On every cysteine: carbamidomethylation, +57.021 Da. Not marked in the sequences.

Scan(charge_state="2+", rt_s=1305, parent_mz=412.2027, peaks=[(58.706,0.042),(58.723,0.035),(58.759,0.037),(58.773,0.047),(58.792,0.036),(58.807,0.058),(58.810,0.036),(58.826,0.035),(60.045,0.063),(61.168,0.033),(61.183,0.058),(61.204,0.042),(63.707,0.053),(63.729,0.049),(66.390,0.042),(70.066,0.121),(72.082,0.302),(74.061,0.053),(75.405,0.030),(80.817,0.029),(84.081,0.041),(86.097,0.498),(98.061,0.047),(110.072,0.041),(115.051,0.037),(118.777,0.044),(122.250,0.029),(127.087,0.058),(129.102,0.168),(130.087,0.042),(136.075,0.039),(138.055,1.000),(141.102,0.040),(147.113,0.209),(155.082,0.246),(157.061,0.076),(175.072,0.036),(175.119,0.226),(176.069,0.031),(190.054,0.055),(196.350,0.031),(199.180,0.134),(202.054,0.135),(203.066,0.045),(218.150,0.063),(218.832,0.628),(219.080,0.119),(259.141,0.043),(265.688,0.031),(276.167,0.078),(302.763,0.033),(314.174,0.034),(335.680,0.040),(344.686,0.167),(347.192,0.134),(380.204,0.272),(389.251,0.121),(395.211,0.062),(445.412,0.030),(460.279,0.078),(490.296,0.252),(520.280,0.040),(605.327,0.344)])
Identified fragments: 175.119 -> y1+ +R | 276.167 -> y2+ +T | 389.251 -> y3+ +L | 490.296 -> y4+ +T | 605.327 -> y5+ +D | 219.080 -> b2+ +AM[Oxidation] | 259.141 -> y2-NH3+ | 155.082 -> b2-CH4SO+ | 380.204 -> p-CH4SO++ | 74.061 -> immonium T | 86.097 -> immonium L/I
Top candidate: AM[Oxidation]DTLTR - high, 99%
PTMs: oxidation on M2; Calculated monoisotopic mass: 822.3906 Da; Precursor mass error: +0.4 ppm; Intensity explained: 32%; Bond coverage: 5 of 6; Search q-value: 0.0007; Protein's organism: Drosophila melanogaster; Observed mass: 822.391 Da

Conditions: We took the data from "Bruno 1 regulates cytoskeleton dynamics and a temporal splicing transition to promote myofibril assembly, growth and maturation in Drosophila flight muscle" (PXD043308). The sample was prepared from Drosophila melanogaster. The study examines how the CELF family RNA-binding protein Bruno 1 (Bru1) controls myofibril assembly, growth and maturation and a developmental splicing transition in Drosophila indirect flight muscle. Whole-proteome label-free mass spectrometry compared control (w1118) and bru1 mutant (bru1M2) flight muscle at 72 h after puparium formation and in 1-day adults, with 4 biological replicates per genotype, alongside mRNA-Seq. Conditions of this sample: material: flight muscle. Proteins were digested with trypsin. Run on Q Exactive HF, fragmented with HCD.